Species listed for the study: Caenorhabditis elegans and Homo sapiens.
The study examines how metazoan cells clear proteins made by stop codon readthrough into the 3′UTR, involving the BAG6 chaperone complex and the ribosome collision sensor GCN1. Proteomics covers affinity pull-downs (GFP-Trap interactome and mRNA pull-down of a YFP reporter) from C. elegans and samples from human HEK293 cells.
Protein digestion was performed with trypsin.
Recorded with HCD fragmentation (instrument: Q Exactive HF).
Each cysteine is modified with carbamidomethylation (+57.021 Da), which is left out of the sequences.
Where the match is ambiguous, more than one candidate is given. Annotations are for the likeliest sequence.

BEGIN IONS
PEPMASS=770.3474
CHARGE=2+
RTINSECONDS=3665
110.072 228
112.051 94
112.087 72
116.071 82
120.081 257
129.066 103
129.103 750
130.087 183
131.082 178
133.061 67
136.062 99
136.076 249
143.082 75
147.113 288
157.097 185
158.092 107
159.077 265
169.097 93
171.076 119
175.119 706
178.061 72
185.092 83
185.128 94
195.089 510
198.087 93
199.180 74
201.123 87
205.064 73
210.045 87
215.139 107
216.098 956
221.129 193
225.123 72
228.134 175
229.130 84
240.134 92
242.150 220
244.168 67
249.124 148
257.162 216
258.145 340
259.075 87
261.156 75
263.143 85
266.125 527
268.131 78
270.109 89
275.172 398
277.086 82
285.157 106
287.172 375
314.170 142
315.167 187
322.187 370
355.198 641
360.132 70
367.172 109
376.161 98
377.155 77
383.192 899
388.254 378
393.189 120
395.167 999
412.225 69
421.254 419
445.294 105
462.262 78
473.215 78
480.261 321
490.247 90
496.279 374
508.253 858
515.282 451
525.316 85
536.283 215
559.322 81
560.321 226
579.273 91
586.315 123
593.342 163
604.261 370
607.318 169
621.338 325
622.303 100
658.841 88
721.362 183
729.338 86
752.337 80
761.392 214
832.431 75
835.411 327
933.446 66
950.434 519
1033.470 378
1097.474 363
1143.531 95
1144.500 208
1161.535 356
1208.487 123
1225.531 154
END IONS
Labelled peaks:
mz,ion
175.119,y1+ +R
322.187,y2+ +F
421.254,y3+ +V
536.283,y4+ +D
607.318,y5+ +A
721.362,y6+ +N
835.411,y7+ +N
950.434,y8+ +D
1097.474,y9+ +M[Oxidation]
1225.531,y10+ +Q
159.077,b2+ +SA
216.098,b3+ +G
315.167,b4+ +V
158.092,y1-NH3+
1033.470,y9-CH4SO+
1161.535,y10-CH4SO+
604.261,y10-H2O++
198.087,b3-H2O+
131.082,a2+
287.172,a4+
228.134,internal AGV
285.157,internal GVQ
112.087,immonium R-NH3
120.081,immonium F
Putative IDs: {"SAGVQM[Oxidation]DNNADVFR": 0.99}
PTMs: oxidation on M6
Precursor mass error: +1.2 ppm
Cleavages seen: 12 of 13
Organism: Caenorhabditis elegans
Precursor neutral mass: 1538.680 Da